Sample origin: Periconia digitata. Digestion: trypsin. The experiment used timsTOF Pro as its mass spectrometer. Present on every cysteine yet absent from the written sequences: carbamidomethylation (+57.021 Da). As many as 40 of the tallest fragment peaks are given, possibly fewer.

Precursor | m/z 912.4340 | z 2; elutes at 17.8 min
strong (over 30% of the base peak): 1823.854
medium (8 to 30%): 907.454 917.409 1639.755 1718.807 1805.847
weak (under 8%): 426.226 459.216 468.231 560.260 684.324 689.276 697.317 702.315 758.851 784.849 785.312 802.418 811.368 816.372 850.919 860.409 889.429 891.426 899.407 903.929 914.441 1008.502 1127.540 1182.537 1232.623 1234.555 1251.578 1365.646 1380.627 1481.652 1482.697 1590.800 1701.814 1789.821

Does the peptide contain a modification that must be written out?
No, none to report.

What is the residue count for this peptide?
Number of residues: 17.

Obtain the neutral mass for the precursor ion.
Neutral mass = 2 × (m/z − 1.00728) = 1822.853 Da.

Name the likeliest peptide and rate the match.
AIASTEENTPIHTPQQS
P(correct): 0.99
Could also be: nothing close

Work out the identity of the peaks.
y4 at 459.22; y5 at 560.26; y6 at 697.32; y8 at 907.45; y9 at 1008.50; y11 at 1251.58; y12 at 1380.63; y13 at 1481.65; y14++ at 784.85; y15 at 1639.76; b7 at 702.32; b8 at 816.37; b9 at 917.41; b11 at 1127.54; b13 at 1365.65; b16 at 1718.81; y8-H2O at 889.43; y11-NH3 at 1234.56; y15-H2O++ at 811.37; b5-H2O at 426.23; b7-H2O at 684.32; b9-H2O at 899.41; b16-NH3 at 1701.81; b16-H2O++ at 850.92; precursor-NH3++ at 903.93; precursor at 1823.85